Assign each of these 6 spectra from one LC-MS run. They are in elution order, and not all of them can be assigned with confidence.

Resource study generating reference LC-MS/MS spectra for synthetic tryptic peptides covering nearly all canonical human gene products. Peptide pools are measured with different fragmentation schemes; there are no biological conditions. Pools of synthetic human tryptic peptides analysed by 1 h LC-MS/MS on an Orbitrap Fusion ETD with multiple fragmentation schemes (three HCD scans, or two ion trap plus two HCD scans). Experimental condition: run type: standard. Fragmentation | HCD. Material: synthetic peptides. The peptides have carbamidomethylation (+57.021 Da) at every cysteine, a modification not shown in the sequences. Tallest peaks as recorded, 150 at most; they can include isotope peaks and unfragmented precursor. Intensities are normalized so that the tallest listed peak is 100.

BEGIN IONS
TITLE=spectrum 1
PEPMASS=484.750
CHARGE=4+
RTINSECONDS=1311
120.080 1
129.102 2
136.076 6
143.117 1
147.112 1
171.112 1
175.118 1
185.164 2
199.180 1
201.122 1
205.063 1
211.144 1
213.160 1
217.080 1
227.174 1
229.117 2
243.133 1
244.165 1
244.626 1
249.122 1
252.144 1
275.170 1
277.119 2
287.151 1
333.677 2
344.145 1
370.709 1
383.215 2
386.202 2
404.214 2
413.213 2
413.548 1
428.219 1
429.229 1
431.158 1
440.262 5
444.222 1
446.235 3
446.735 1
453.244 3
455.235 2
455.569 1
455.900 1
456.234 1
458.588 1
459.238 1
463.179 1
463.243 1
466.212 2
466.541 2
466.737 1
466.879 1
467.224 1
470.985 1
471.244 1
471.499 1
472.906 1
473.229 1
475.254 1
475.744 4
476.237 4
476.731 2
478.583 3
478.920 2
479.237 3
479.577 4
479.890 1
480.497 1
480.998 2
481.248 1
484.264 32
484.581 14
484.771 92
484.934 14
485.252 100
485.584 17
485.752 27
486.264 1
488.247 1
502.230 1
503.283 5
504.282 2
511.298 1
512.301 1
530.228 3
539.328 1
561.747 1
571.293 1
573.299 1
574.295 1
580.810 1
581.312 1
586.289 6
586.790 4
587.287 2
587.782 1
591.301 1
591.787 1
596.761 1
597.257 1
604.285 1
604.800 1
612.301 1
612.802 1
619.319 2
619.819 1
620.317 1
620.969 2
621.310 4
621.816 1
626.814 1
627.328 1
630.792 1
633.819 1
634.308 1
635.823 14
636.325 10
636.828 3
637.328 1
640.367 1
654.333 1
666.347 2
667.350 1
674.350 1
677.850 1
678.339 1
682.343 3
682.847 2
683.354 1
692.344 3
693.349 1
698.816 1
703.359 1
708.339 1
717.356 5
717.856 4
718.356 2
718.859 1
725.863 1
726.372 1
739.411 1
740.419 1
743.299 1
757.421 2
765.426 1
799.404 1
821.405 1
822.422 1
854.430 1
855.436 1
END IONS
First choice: SRIESPERTDVYVEQK
Conf.: confident
Modifications: none | Calculated mass: 1934.9698 Da | Intensity explained: 18% | Cleavages seen: 9 of 15 | Observed mass: 1934.971 Da
Peaks accounted for: 635.823: b11++ | 636.325: b11++ iso1 | 586.289: b10++ | 136.076: Y immonium | 503.283: y4+ | 717.356: b12++ | 586.790: b10++ iso1 | 717.856: b12++ iso1 | 636.828: b11++ iso2 | 682.343: y11++ | 666.347: y5+ | 404.214: y3+ | 383.215: y6++ | 587.287: b10++ iso2 | 682.847: y11++ iso1 | 718.356: b12++ iso2 | 129.102: y1-H2O+ | 504.282: y4+ iso1 | 386.202: y3-H2O+ | 333.677: y5++ | 455.235: y11+++ | 147.112: y1+ | 455.569: y11+++ iso1 | 486.264: internal-RIES | 626.814: b11-H2O++ | 637.328: b11++ iso3 | 573.299: b5+ | 633.819: y10++ | 667.350: y5+ iso1 | 252.144: y4++ | 480.497: prec-NH3++++ | 683.354: y11++ iso2 | 275.170: y2+ | 725.863: y12++ | 455.900: y11+++ iso2 | 718.859: b12++ iso3 | 287.151: b5++ | 456.234: y11+++ iso3

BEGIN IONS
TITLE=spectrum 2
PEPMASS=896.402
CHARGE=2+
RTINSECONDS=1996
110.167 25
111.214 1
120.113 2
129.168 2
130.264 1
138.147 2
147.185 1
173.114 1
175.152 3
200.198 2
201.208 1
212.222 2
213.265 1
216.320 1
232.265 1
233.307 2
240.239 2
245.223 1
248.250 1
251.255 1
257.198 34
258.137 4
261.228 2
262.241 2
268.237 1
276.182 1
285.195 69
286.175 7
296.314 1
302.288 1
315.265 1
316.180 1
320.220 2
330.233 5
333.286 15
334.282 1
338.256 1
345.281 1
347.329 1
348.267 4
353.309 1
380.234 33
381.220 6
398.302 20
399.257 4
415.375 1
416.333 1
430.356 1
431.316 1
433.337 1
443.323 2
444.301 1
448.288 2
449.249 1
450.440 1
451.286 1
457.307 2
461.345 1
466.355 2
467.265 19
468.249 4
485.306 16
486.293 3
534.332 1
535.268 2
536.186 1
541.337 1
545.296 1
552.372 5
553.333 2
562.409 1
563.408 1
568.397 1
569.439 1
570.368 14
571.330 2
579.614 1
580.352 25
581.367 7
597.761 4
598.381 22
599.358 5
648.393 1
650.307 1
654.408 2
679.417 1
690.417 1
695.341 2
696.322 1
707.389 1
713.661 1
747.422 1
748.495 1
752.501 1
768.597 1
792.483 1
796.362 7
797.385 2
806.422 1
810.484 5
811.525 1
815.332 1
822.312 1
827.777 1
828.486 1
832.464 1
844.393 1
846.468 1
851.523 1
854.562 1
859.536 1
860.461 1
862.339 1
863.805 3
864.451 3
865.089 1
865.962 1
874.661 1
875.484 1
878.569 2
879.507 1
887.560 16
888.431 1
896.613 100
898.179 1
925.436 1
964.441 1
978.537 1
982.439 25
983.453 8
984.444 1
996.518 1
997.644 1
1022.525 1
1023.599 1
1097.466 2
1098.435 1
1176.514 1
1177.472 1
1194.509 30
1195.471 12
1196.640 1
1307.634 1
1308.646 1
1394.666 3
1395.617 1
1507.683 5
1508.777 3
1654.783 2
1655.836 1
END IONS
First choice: HFLSLPDGETCSDASR
Conf.: tentative
Observed mass: 1790.789 Da
Peaks accounted for: 1507.683: y14+

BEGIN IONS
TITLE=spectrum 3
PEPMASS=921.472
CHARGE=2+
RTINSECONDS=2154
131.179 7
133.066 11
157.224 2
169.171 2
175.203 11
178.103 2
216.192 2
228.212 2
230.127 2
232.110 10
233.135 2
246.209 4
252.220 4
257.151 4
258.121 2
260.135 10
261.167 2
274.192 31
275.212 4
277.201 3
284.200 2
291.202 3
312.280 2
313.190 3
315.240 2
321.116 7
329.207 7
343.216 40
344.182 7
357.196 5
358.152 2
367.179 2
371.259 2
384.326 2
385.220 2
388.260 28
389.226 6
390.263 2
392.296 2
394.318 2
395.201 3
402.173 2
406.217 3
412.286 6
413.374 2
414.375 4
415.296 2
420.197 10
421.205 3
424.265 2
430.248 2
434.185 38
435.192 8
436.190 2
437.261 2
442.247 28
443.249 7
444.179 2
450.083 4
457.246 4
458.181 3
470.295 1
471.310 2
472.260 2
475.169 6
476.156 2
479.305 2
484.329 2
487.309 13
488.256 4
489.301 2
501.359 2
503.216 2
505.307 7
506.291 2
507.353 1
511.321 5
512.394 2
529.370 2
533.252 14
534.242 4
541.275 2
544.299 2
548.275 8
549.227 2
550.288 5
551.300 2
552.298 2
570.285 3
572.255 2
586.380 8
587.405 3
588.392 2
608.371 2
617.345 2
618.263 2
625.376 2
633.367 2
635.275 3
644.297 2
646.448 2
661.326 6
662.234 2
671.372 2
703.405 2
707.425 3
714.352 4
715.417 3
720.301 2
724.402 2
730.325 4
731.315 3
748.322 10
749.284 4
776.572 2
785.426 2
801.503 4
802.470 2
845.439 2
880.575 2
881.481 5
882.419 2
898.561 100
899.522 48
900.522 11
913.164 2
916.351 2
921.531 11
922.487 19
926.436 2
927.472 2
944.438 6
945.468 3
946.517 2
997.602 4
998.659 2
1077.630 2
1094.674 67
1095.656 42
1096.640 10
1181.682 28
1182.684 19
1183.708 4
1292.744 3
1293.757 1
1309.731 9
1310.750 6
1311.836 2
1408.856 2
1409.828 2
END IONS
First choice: LCCVQSPVPSQVVNVR
Conf.: fairly confident
Modifications: only the fixed ones | Calculated mass: 1840.9288 Da | Intensity explained: 14% | Cleavages seen: 8 of 15 | Observed mass: 1840.929 Da
Peaks accounted for: 274.192: y2+ | 1181.682: y11+ | 1182.684: y11+ iso1 | 487.309: y4+ | 748.322: b6+ | 1309.731: y12+ | 586.380: y5+ | 944.438: b8+ | 881.481: y8-NH3+ | 730.325: b6-H2O+ | 997.602: y9+ | 926.436: b8-H2O+ | 1077.630: y10-NH3+

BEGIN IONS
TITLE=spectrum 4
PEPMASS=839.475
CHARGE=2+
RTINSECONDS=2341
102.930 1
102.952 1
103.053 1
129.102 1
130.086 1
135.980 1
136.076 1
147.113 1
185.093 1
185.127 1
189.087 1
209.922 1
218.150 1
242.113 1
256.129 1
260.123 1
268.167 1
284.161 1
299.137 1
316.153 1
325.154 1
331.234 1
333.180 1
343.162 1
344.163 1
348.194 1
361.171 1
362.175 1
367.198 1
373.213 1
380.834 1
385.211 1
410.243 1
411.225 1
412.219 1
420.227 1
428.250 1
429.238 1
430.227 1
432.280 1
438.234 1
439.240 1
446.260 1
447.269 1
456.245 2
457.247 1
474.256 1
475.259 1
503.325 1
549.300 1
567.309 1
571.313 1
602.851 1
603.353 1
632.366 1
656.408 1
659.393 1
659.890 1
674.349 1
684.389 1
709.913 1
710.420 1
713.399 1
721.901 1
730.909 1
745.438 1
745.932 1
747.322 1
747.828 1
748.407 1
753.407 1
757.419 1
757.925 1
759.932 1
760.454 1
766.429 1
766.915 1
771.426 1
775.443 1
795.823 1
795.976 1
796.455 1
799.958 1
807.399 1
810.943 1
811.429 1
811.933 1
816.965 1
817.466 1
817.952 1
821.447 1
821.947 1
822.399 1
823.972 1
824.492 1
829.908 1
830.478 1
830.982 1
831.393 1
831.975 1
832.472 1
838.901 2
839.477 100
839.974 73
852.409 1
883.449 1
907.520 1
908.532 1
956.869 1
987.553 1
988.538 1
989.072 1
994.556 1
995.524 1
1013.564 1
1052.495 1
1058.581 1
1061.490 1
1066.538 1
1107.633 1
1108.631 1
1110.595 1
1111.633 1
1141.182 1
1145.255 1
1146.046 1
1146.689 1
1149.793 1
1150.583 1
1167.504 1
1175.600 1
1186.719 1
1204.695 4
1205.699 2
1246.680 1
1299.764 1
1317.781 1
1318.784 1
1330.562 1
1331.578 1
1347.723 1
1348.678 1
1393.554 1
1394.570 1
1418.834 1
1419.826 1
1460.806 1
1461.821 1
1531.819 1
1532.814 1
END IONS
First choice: STATLPLSFKEATLAK
Conf.: confident
Modifications: none | Calculated mass: 1676.9349 Da | Intensity explained: 96% | Cleavages seen: 14 of 15 | Observed mass: 1676.935 Da
Peaks accounted for: 839.477: prec++ | 839.974: prec++ iso1 | 1204.695: y11+ | 456.245: b5-H2O+ | 1205.699: y11+ iso1 | 602.851: y11++ | 830.478: prec-H2O++ | 474.256: b5+ | 830.982: prec-H2O++ iso1 | 361.171: b4+ | 343.162: b4-H2O+ | 603.353: y11++ iso1 | 745.438: y14++ | 659.393: y12++ | 709.913: y13++ | 446.260: a5+ | 218.150: y2+ | 994.556: y9+ | 710.420: y13++ iso1 | 659.890: y12++ iso1 | 1317.781: y12+ | 457.247: b5-H2O+ iso1 | 907.520: y8+ | 147.113: y1+ | 760.454: y7+ | 242.113: b3-H2O+ | 503.325: y5+ | 129.102: y1-H2O+ | 432.280: y4+ | 1107.633: y10+ | 475.259: b5+ iso1 | 632.366: y6+ | 757.419: b15-H2O++ | 1531.819: b15+ | 331.234: y3+ | 1460.806: b14+ | 1418.834: y13+ | 1532.814: b15+ iso1 | 348.194: internal-LSF | 766.429: b15++ | 1108.631: y10+ iso1 | 757.925: b15-H2O++ iso1 | 189.087: b2+ | 362.175: b4+ iso1 | 260.123: b3+ | 684.389: b7+ | 721.901: b14-H2O++ | 1461.821: b14+ iso1 | 753.407: b8-H2O+ | 1419.826: y13+ iso1 | 130.086: y1-NH3+ | 430.227: internal-KEAT | 1318.784: y12+ iso1 | 1347.723: b13+ | 344.163: b4-H2O+ iso1 | 1246.680: b12+ | 333.180: a4+ | 730.909: b14++ | 185.127: internal-LA | 1299.764: y12-H2O+ | 674.349: b13++ | 571.313: b6+ | 771.426: b8+

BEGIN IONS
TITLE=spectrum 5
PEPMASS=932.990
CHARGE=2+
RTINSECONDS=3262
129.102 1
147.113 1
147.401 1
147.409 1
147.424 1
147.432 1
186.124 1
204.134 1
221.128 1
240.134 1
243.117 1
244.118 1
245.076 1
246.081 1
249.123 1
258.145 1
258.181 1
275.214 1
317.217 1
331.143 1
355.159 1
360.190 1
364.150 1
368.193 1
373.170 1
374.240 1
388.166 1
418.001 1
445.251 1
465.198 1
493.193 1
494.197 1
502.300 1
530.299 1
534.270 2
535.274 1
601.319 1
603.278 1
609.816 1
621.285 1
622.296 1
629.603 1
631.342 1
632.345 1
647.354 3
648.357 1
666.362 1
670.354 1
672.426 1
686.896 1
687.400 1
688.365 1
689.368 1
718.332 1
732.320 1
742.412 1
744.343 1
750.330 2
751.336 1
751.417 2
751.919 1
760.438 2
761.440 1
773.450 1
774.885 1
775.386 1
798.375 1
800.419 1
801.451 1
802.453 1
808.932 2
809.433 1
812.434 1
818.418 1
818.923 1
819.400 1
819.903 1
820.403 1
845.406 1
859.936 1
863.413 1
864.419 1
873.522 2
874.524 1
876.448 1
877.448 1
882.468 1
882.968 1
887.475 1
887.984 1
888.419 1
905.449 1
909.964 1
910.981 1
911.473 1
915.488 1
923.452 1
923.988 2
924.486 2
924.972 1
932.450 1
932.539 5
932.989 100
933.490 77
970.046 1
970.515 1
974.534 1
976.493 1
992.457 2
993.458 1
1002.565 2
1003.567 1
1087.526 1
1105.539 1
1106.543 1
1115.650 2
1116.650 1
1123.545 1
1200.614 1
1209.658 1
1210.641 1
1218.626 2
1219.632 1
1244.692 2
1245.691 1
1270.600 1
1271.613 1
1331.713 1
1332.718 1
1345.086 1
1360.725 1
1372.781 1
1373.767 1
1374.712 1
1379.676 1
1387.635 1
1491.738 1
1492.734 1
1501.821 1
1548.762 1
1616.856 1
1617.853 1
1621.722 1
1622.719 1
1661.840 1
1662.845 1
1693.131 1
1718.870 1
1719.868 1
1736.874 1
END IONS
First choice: TFDEKELELIICGLGK
Conf.: confident
Modifications: only the fixed ones | Calculated mass: 1863.9652 Da | Intensity explained: 91% | Cleavages seen: 15 of 15 | Observed mass: 1863.965 Da
Peaks accounted for: 932.989: prec++ | 933.490: prec++ iso1 | 647.354: y6+ | 1244.692: y11+ | 534.270: y5+ | 808.932: y14++ | 873.522: y8+ | 924.486: prec-H2O++ iso1 | 1115.650: y10+ | 923.988: prec-H2O++ | 1002.565: y9+ | 751.417: y13++ | 750.330: b6+ | 760.438: y7+ | 1218.626: b10+ | 992.457: b8+ | 863.413: b7+ | 809.433: y14++ iso1 | 1105.539: b9+ | 751.919: y13++ iso1 | 493.193: b4+ | 1331.713: b11+ | 374.240: y4+ | 204.134: y2+ | 686.896: y12++ | 1245.691: y11+ iso1 | 364.150: b3+ | 1372.781: y12+ | 1219.632: b10+ iso1 | 1116.650: y10+ iso1 | 621.285: b5+ | 1332.718: b11+ iso1 | 1661.840: b14+ | 129.102: y1-H2O+ | 221.128: a2+ | 687.400: y12++ iso1 | 742.412: y13-H2O++ | 1003.567: y9+ iso1 | 648.357: y6+ iso1 | 874.524: y8+ iso1 | 249.123: b2+ | 732.320: b6-H2O+ | 864.419: b7+ iso1 | 1616.856: y14+ | 1106.543: b9+ iso1 | 1491.738: b12+ | 465.198: a4+ | 761.440: y7+ iso1 | 535.274: y5+ iso1 | 240.134: internal-EK-H2O | 751.336: b6+ iso1 | 147.113: y1+ | 317.217: y3+ | 245.076: internal-DE | 1501.821: y13+ | 1200.614: b10-H2O+ | 774.885: b13++ | 882.968: y15++ iso1 | 1662.845: b14+ iso1 | 1617.853: y14+ iso1 | 258.145: internal-EK | 882.468: y15++ | 1492.734: b12+ iso1 | 331.143: internal-ICG | 1548.762: b13+ | 993.458: b8+ iso1 | 373.170: internal-DEK | 1087.526: b9-H2O+ | 1719.868: b15+ iso1 | 1718.870: b15+ | 845.406: b7-H2O+ | 355.159: internal-DEK-H2O | 388.166: internal-CGLG | 494.197: b4+ iso1 | 775.386: b13++ iso1 | 666.362: b11++ | 609.816: b10++ | 186.124: y2-H2O+ | 603.278: b5-H2O+ | 800.419: y14-NH3++ | 859.936: b15++

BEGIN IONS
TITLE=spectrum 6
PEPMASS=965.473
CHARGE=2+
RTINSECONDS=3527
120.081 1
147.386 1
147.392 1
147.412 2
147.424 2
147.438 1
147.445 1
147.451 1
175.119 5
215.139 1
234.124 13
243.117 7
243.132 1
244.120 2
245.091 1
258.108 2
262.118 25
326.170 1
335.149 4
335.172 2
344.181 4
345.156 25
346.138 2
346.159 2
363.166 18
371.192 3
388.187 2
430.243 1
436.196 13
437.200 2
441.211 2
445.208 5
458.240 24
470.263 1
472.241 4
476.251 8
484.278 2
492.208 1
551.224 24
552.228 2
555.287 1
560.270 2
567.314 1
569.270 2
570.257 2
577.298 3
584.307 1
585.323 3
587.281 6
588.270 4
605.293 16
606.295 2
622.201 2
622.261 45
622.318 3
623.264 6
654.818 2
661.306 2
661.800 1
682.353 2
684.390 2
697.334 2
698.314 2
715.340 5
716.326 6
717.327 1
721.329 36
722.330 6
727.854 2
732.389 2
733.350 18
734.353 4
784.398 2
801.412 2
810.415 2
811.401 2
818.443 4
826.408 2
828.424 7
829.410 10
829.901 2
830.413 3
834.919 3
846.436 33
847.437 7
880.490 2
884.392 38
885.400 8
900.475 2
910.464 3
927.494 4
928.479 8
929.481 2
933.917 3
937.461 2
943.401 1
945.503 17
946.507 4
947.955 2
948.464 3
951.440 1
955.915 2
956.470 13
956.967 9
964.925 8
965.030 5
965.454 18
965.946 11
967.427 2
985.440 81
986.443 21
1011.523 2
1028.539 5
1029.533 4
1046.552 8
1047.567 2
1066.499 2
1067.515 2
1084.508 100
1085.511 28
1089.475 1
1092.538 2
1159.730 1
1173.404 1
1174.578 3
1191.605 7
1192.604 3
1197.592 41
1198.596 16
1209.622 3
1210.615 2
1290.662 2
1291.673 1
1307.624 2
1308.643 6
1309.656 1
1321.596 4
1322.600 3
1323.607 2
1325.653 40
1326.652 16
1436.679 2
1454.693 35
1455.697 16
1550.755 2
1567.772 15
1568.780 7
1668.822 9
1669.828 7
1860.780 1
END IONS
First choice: NFTLEQIVTYVADTCR
Conf.: confident
Modifications: only the fixed ones | Calculated mass: 1928.9302 Da | Intensity explained: 86% | Cleavages seen: 14 of 15 | Observed mass: 1928.931 Da
Peaks accounted for: 1084.508: y9+ | 985.440: y8+ | 622.261: y5+ | 1197.592: y10+ | 1325.653: y11+ | 884.392: y7+ | 721.329: y6+ | 1454.693: y12+ | 846.436: b7+ | 1085.511: y9+ iso1 | 345.156: b3-H2O+ | 262.118: b2+ | 551.224: y4+ | 458.240: b4-H2O+ | 986.443: y8+ iso1 | 733.350: b6+ | 363.166: b3+ | 945.503: b8+ | 605.293: b5+ | 1326.652: y11+ iso1 | 1455.697: y12+ iso1 | 1198.596: y10+ iso1 | 1567.772: y13+ | 956.470: prec-H2O++ | 234.124: a2+ | 436.196: y3+ | 829.410: b7-NH3+ | 956.967: prec-H2O++ iso1 | 1668.822: y14+ | 885.400: y7+ iso1 | 1046.552: b9+ | 476.251: b4+ | 928.479: b8-NH3+ | 1568.780: y13+ iso1 | 828.424: b7-H2O+ | 1669.828: y14+ iso1 | 847.437: b7+ iso1 | 1191.605: b10-H2O+ | 716.326: b6-NH3+ | 587.281: b5-H2O+ | 722.330: y6+ iso1 | 623.264: y5+ iso1 | 1028.539: b9-H2O+ | 175.119: y1+ | 715.340: b6-H2O+ | 734.353: b6+ iso1 | 1029.533: b9-H2O+ iso1 | 588.270: b5-NH3+ | 472.241: internal-TLEQ | 344.181: internal-TLE | 927.494: b8-H2O+ | 818.443: a7+ | 335.149: y2+ | 946.507: b8+ iso1 | 1192.604: b10-H2O+ iso1 | 371.192: internal-LEQ | 577.298: a5+ | 1209.622: b10+ | 834.919: y14++ | 830.413: b7-NH3+ iso1 | 606.295: b5+ iso1 | 784.398: y13++ | 1210.615: b10+ iso1 | 1066.499: y9-H2O+ | 346.138: b3-NH3+ | 929.481: b8-NH3+ iso1 | 484.278: internal-LEQI | 552.228: y4+ iso1 | 654.818: y11-NH3++ | 335.172: a3+ | 967.427: y8-H2O+ | 826.408: y14-NH3++ | 346.159: b3-H2O+ iso1 | 1550.755: y13-NH3+ | 1290.662: b11-H2O+ | 727.854: y12++ | 1436.679: y12-H2O+ | 437.200: y3+ iso1 | 258.108: internal-EQ | 717.327: b6-NH3+ iso1 | 245.091: b2-NH3+ | 326.170: internal-TLE-H2O | 120.081: F immonium | 215.139: internal-TL | 470.263: internal-EQIV | 243.132: internal-LE | 1291.673: b11-H2O+ iso1